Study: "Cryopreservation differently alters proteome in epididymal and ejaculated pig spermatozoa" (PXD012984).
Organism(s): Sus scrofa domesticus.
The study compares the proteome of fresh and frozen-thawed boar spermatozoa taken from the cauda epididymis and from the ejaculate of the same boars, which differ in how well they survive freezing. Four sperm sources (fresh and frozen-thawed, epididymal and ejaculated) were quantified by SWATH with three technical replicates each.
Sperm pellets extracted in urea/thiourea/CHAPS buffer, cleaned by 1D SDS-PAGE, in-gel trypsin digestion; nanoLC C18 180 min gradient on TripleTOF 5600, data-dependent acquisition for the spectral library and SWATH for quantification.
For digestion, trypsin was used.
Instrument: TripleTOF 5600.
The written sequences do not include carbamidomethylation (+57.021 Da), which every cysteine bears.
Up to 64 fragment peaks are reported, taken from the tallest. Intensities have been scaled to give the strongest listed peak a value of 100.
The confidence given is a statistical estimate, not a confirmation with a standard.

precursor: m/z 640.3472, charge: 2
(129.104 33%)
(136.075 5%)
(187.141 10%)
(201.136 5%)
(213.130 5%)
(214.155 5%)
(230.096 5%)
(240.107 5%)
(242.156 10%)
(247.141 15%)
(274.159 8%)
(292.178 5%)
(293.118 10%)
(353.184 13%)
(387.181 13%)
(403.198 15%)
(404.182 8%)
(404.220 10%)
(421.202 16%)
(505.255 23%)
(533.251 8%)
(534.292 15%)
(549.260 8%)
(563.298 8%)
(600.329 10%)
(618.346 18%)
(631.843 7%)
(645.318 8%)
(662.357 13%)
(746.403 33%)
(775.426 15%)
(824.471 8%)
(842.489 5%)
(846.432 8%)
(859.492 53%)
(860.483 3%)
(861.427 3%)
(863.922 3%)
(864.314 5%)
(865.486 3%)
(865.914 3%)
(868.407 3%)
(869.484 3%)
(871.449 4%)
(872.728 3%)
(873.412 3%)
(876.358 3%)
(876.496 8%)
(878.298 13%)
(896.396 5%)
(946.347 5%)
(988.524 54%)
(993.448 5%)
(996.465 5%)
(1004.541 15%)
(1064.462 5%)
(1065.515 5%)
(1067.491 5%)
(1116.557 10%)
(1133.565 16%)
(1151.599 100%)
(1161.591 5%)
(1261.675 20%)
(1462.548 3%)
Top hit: KYELQLTQEK
Posterior probability: 0.99
Formula: C57H94N14O19
Calculated monoisotopic mass: 1278.6820 Da
Error: -1.7 ppm
Cleavages seen: 9 of 9
Organism: Sus scrofa
Measured neutral mass: 1278.680 Da
Order taken from the database: none
Ion assignments: 1151.599 is y_9, 988.524 is y_8, 859.492 is y_7, 746.403 is y_6, 129.104 is y_1-H2O, 505.255 is y_4, 618.346 is y_5, 421.202 is b_3, 1133.565 is b_9, 534.292 is b_4, 775.426 is b_6, 403.198 is b_3-H2O, 1004.541 is b_8, 387.181 is y_3-NH3, 662.357 is b_5, 404.220 is y_3, 600.329 is y_5-H2O, 1116.557 is b_9-NH3, 274.159 is b_2-H2O, 404.182 is b_3-NH3, 645.318 is b_5-NH3, 876.496 is b_7, 631.843 is prec-NH3++, 136.075 is immonium Y